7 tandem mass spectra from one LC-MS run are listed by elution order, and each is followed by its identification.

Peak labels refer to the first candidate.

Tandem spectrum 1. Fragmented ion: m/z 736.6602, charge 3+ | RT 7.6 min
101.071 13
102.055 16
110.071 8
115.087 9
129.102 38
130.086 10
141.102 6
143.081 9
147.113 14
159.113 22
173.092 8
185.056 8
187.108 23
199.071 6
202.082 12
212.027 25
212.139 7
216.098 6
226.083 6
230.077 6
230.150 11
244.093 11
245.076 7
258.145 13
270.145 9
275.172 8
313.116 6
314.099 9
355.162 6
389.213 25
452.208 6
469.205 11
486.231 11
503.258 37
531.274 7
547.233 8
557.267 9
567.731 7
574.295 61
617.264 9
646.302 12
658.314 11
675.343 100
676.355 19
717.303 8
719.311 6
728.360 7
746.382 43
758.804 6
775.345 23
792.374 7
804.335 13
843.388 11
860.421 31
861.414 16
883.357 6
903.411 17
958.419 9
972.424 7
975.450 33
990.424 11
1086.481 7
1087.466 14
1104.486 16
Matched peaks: y1 147.113, y2 275.172, y3 389.213, y4 503.258, y5 574.295, y6 675.343, y7 746.382, y8 860.421, y9 975.450, b2 187.108, b5 531.274, b6 646.302, b7 775.345, b8 903.411, b8++ 452.208, b9 990.424, b10 1104.486, b11++ 617.264, y1-H2O 129.102, y1-NH3 130.086, y2-NH3 258.145, y4-NH3 486.231, y5-NH3 557.267, y6-NH3 658.314, y7-H2O 728.360, y8-NH3 843.388, y9-NH3 958.419, b3-H2O 270.145, b9-H2O 972.424, b10-H2O 1086.481, b10-NH3 1087.466, b14-NH3++ 758.804, a2 159.113, int AT 173.092, int SN 202.082, int TK-H2O 212.139, int QS 216.098, int NE-H2O 226.083, int DN 230.077, int TK 230.150, int NE 244.093, int DE 245.076, immonium Q 101.071, immonium E 102.055
Candidate sequences:
#1 VSTKDDEQSNEDNATANNQK [confident]
Mods: none; Protein: Mitochondrial intermembrane space import and assembly protein 40 (MIA40, P36046); Measured neutral mass: 2206.959 Da

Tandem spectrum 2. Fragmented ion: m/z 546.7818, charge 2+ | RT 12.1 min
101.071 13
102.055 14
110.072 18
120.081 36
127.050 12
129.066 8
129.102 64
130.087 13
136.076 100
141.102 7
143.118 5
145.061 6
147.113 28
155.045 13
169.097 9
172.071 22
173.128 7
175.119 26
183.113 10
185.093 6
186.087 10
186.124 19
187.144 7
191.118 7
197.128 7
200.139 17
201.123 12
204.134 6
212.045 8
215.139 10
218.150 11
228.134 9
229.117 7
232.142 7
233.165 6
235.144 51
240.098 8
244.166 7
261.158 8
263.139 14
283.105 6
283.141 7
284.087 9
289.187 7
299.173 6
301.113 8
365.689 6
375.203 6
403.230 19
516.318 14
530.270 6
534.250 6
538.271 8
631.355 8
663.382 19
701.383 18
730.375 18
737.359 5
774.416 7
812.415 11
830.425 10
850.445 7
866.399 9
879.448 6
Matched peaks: y1 147.113, y6 701.383, y7 830.425, b2 263.139, y1-H2O 129.102, y1-NH3 130.087, y7-H2O 812.415, a2 235.144, p-NH3++ 538.271, immonium E 102.055, immonium Y 136.076
Candidate sequences:
#1 YVEPENTLK [fairly confident]
Mods: none; Protein: UBA domain-containing protein RUP1 (RUP1, Q12242); Measured neutral mass: 1091.549 Da

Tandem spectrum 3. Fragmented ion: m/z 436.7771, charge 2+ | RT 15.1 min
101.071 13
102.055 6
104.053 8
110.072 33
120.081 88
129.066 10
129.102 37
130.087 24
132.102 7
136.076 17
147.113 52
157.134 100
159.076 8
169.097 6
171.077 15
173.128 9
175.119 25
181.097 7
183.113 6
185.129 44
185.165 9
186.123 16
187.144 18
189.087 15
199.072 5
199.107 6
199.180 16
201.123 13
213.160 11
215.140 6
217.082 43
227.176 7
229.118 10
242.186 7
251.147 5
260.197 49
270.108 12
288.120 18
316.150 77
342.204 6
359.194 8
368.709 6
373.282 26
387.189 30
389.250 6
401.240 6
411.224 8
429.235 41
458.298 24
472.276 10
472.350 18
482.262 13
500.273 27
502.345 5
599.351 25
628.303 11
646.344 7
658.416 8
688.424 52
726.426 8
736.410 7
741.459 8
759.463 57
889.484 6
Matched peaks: y1 147.113, y2 260.197, b2 217.082, b3 316.150, b4 429.235, y1-H2O 129.102, y1-NH3 130.087, y2-H2O 242.186, b2-H2O 199.072, b4-H2O 411.224, a2 189.087, a4 401.240
Candidate sequences:
#1 TDVLLAIK [fairly confident]
#2 TDVLALIK [doubtful]
Mods: none; Protein: Activator of C kinase protein 1 (ACK1, Q07622); Measured neutral mass: 871.540 Da

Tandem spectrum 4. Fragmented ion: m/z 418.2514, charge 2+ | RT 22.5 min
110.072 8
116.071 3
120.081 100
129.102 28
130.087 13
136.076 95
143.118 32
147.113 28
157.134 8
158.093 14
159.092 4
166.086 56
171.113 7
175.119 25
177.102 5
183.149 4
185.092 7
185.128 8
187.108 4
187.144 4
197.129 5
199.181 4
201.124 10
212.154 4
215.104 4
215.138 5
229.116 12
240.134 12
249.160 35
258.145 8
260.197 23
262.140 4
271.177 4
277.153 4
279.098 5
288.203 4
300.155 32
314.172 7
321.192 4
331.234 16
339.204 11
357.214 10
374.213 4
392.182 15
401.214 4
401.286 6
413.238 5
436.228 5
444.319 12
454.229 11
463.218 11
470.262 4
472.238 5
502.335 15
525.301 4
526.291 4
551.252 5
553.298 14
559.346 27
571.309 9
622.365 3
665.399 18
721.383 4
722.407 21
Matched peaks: y1 147.113, y2 260.197, y4 444.319, y5 559.346, b2 277.153, b3 392.182, b4 463.218, y1-H2O 129.102, y1-NH3 130.087, a2 249.160, int LDA 300.155, int LDAL 413.238, immonium Y 136.076
Candidate sequences:
#1 YLDALLK [fairly confident]
Mods: none; Protein: YAP1-binding protein 2 (YBP2, P53169); Measured neutral mass: 834.488 Da

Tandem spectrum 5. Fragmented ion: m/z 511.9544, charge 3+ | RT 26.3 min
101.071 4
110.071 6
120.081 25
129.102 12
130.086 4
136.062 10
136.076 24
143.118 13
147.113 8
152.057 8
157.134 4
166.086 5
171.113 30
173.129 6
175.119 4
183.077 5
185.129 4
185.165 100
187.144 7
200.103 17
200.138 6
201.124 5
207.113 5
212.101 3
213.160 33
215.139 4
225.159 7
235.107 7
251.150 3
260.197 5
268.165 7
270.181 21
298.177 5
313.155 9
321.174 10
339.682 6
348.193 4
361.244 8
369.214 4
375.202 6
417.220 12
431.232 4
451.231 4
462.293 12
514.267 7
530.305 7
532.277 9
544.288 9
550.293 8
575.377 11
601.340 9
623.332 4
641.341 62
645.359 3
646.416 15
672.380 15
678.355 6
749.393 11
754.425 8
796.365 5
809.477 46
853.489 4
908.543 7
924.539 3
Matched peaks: y1 175.119, y4 417.220, y5 530.305, y6 601.340, y7 672.380, b2 251.150, b4 451.231, b5 550.293, b6 678.355, b6++ 339.682, b7 749.393, b7++ 375.202, immonium Q 101.071, immonium H 110.071
Candidate sequences:
#1 HLAEVQAIAAIGQGR [fairly confident]
Mods: none; Protein: Glutamate 5-kinase (PRO1, P32264); Measured neutral mass: 1532.841 Da

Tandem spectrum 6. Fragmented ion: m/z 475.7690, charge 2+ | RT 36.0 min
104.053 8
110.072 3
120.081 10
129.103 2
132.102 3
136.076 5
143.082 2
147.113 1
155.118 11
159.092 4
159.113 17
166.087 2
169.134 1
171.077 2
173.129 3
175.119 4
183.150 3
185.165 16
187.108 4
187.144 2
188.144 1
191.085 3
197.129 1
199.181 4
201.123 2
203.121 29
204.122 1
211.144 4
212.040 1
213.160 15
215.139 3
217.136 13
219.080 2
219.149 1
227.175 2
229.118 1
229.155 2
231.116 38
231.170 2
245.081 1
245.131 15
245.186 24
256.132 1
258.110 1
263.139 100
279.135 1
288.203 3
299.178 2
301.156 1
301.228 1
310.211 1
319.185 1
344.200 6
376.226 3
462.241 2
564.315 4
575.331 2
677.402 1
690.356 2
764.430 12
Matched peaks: y1 175.119, y2 288.203, y4 564.315, y5 677.402, y6 764.430, b2 187.108, b3-H2O 256.132, a2 159.113, immonium F 120.081
Candidate sequences:
#1 SVSLFEIR [fairly confident]
Mods: none; Protein: Protein ECM21 (ECM21, P38167); Measured neutral mass: 949.523 Da

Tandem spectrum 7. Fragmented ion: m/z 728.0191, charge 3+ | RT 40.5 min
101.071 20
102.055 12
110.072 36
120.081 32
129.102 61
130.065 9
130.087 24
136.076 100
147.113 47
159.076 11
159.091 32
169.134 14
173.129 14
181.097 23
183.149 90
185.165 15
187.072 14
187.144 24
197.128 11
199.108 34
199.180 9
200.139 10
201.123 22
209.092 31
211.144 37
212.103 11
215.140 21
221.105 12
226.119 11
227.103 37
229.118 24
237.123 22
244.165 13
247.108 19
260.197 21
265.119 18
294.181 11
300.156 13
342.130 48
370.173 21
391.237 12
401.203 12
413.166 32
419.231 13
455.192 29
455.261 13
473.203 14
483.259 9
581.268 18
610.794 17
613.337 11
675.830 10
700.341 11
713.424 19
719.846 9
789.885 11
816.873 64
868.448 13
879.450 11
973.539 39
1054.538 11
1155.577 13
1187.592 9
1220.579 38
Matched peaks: y1 147.113, y2 260.197, y3++ 187.144, y11 1187.592, y12++ 675.830, y14++ 789.885, b2 227.103, y1-H2O 129.102, y1-NH3 130.087, b2-H2O 209.092, b4-H2O 473.203, a1 102.055, a2 199.108, immonium H 110.072, immonium Y 136.076
Candidate sequences:
#1 EPYTIVEYSDSTHASEILK [fairly confident]
Mods: none; Protein: Histone demethylase JHD2 (JHD2, P47156); Measured neutral mass: 2181.035 Da
Likely interfering peptide: DAITWLNEHDIK [z=2] - b2 187.072, b3 300.156, b4 401.203, y7 868.448, y8 1054.538, y9 1155.577

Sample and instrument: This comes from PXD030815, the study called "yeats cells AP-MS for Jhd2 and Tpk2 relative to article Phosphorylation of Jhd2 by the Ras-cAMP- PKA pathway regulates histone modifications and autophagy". Species of origin: Saccharomyces cerevisiae. The study asks how glucose availability, via the Ras-cAMP-PKA pathway, regulates histone H3K4 trimethylation through phosphorylation of the demethylase Jhd2 by the PKA subunit Tpk2. Affinity purification-mass spectrometry of tagged Jhd2 and Tpk2 from yeast was used to find interacting proteins and to map Jhd2 phosphorylation sites (S321, S340). The sample: material: affinity-purified protein complexes from cell lysate; medium: YPD rich medium; time: grown to OD600 1.0; extract: anti-FLAG or IgG bead affinity purification, on-bead trypsin digest. The protease used was trypsin. Mass spectrometer: Q Exactive HF. Fragmentation method: HCD.